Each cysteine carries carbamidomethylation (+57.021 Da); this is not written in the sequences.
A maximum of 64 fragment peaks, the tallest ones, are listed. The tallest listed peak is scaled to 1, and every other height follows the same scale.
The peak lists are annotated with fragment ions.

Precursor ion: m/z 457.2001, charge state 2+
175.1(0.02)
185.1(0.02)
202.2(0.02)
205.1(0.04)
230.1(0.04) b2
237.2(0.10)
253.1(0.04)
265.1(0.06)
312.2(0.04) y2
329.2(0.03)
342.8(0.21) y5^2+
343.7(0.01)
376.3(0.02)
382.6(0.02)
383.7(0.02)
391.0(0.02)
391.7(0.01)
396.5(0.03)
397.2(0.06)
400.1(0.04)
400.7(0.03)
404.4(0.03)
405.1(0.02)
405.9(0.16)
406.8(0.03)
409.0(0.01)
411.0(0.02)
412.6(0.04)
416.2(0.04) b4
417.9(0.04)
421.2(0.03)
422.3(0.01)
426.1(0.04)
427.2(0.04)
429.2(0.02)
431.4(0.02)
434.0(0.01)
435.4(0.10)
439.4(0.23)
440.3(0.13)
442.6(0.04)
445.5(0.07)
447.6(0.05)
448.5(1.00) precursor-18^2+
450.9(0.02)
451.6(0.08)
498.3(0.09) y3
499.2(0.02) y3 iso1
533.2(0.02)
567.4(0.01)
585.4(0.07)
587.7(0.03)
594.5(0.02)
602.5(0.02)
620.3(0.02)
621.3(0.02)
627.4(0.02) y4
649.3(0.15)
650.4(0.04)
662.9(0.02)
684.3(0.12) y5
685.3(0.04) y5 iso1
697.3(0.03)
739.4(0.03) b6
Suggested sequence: NDGEWHR - 0.99
PTMs: none; Formula: C38H52N14O13; Calculated mass: 912.3838 Da; Matched intensity: 42%; Backbone bonds with an ion: 5 of 6; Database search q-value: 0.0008; Protein match: Basement membrane-specific heparan sulfate proteoglycan core protein (HSPG2, P98160); Position in protein: 4289-4295; Protein's organism: Homo sapiens; Stretches of unproven order: N1-D2

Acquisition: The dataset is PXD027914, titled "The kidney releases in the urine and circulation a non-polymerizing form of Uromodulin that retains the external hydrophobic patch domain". The sample material stems from Homo sapiens. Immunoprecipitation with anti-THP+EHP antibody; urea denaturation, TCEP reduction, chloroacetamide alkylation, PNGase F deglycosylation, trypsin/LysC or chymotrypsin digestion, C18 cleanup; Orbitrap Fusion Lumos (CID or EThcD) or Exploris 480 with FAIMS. Experimental condition: method: Orbitrap Fusion Lumos, trypsin digest, CID. The proteins had been digested by trypsin. Fragmentation = CID. MS2 resolution: low (0.5 m/z tolerance).